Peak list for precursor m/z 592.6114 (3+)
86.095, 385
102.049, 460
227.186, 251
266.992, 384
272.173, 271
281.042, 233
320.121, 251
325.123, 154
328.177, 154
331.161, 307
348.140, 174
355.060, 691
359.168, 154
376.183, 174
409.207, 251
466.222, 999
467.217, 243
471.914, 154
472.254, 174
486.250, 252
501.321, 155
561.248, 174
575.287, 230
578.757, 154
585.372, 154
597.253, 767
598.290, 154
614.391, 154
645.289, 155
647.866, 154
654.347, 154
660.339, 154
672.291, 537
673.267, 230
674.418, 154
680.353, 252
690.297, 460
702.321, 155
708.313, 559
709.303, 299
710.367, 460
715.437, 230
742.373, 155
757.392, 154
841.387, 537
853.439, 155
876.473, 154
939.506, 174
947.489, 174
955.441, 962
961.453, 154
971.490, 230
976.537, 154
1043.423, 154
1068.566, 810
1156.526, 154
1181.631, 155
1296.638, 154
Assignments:
y3 +FDK: 409.207
y4 +G: 466.222
y5 +M: 597.253
y6 +L: 710.367
y7 +M: 841.387
y8 +N: 955.441
y10 +II: 1181.631
y11 +D: 1296.638
b7: 708.313
y13-NH3++: 742.373
b7-H2O: 690.297
internal GFD: 320.121
internal FDI: 376.183
internal IINM: 472.254
imm(L/I): 86.095
y4 isotope: 467.217
First choice: STSGFDIINMLMGFDK [secure]
Modified residues: none
Chemical formula: C78H122N18O25S2
Mass error: -8.2 ppm
Intensity explained: 41%
Cleavages seen: 9 of 15
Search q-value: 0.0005
Protein: Armadillo-like helical domain-containing protein 3 (ARMH3, Q5T2E6)
Organism: Homo sapiens
Neutral mass: 1774.812 Da

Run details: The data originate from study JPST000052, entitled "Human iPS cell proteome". The sample derives from Homo sapiens. Tryptic digest of iPS cell lysate analysed by one-shot nano LC-MS/MS on meter-scale monolithic silica capillary columns with a TripleTOF 5600. Enzyme used for proteolysis: trypsin. The peptides were measured on TripleTOF 5600.